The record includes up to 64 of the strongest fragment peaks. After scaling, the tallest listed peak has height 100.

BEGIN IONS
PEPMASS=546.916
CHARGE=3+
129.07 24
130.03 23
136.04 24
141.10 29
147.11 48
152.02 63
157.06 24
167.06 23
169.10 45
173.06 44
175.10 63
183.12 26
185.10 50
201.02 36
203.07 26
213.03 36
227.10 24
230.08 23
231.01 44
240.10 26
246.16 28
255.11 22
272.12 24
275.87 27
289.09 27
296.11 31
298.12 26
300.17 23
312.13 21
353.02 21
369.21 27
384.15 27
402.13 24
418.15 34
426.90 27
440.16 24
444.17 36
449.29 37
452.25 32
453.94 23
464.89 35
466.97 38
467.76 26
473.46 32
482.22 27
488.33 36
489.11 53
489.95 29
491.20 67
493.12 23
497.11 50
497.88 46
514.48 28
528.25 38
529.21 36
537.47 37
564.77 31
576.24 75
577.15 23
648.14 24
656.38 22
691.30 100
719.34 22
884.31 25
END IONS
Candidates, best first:
  VLGTS(+79.97)PEAIDSAENR	80%
  VLGT(+79.97)SPEAIDSAENR	15%
The fragments leave the site open.
From protein: Multifunctional protein CAD (Cad, B2RQC6) | Residues: 1034-1048 | Species: Mus musculus | Observed mass: 1637.726 Da
Annotated peaks, assuming the first: 175.10 = y1 | 289.09 = y2 | 418.15 = y3 | 489.11 = y4 | 576.24 = y5 | 691.30 = y6 | 213.03 = b2 | 157.06 = y1-H2O | 272.12 = y2-NH3 | 440.16 = b5-H3PO4 | 369.21 = b8-H3PO4(2+) | 185.10 = a2 | 514.48 = prec-H3PO4(3+) | 577.15 = y5 13C

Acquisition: This one is from Mus musculus. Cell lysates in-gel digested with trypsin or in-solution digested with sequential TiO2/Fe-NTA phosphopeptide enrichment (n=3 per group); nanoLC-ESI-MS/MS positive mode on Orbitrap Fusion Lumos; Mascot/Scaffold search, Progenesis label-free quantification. Sample details: material: endothelial cells; extract: phosphopeptide enrichment, TiO2. Instrument | Orbitrap Fusion Lumos. Fragment masses are of low resolution, good to about 0.5 m/z.